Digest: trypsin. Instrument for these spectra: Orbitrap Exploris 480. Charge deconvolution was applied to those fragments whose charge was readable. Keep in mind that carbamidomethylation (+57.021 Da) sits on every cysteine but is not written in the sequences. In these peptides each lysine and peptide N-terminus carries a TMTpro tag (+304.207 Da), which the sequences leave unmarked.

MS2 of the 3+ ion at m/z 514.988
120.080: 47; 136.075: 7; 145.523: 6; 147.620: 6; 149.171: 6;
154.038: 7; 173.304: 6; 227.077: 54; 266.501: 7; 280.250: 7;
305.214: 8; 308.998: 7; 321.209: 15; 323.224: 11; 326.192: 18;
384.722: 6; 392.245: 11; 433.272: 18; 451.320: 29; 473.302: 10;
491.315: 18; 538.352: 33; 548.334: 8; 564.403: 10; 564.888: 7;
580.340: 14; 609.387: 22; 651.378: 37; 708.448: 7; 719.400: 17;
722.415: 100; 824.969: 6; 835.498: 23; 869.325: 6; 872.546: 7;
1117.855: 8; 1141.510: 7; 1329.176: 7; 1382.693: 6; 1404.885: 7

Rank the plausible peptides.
{"QFAALVASK": 0.99}

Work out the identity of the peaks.
mz,ion
120.08,immonium F
305.21,intact tag
433.27,b1
451.32,y1
473.30,y7-H2O(2+)
538.35,y2
580.34,b2
609.39,y3
651.38,b3
722.42,b4
835.50,b5

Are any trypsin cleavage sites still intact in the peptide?
The peptide contains none.

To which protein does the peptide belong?
26S proteasome non-ATPase regulatory subunit 1 (Psmd1, O88761), residues 58 to 66.

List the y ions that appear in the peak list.
y1, y2 and y3.